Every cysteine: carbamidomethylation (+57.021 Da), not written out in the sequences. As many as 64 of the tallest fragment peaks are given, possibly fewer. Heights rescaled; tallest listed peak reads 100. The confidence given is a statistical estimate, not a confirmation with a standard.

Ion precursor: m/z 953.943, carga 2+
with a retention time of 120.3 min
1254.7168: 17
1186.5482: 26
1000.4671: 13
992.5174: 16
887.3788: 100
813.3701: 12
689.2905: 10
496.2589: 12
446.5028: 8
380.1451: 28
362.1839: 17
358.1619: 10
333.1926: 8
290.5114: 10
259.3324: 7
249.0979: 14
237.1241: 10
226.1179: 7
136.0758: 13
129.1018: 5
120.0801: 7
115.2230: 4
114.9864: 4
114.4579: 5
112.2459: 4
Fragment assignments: 887.3788 [y7]; 1000.4671 [y8]; 1186.5482 [y9]; 380.1451 [b3]; 129.1018 [y1-H2O]; 813.3701 [y13-NH3^2]; 237.1241 [a2]; 358.1619 [internal-DIE]; 136.0758 [imm. Y]
Interpretation: TYDIEVWLPSYN[Deamidated]DYK, probability 0.40 / TYDLEVWLPSYN[Deamidated]DYK, probability 0.40
Neutral mass: 1905.871 Da

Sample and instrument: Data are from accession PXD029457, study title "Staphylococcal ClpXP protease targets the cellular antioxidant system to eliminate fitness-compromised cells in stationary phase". The sample is from Staphylococcus aureus. Proteins were digested with trypsin. Recorded on Orbitrap Fusion Lumos.